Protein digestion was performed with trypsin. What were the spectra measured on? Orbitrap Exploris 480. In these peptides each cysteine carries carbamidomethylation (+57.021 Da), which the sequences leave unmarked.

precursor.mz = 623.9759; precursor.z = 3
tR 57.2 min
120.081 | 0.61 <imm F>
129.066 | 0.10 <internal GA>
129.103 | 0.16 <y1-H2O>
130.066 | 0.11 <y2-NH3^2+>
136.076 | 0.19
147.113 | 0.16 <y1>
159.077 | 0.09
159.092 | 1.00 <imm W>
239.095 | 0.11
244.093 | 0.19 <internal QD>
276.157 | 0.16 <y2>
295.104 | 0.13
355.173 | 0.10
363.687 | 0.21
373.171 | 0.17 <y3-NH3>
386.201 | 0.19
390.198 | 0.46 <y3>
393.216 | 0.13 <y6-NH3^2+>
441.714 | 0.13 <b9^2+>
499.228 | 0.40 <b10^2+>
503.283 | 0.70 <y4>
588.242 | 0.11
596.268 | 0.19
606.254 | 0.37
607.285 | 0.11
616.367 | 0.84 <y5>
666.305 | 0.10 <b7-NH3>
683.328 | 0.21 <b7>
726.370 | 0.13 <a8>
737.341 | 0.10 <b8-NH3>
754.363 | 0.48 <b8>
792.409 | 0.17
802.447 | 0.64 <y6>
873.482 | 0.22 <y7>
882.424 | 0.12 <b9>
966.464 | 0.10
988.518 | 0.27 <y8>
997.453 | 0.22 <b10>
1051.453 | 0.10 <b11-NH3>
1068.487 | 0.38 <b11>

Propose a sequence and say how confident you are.
FGLHNGGAQDAWLLNEK
Confidence in the match: 0.99

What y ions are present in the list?
y1, y2, y3, y4, y5, y6, y7 and y8.

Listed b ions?
b7, b8, b9, b10 and b11.

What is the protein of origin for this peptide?
DNA, SC005 (AO090005001347, Q2UQ90, Aspergillus oryzae), residues 462 to 478.

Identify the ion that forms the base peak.
The signal at m/z 159.092 is annotated imm W: the immonium ion of tryptophan.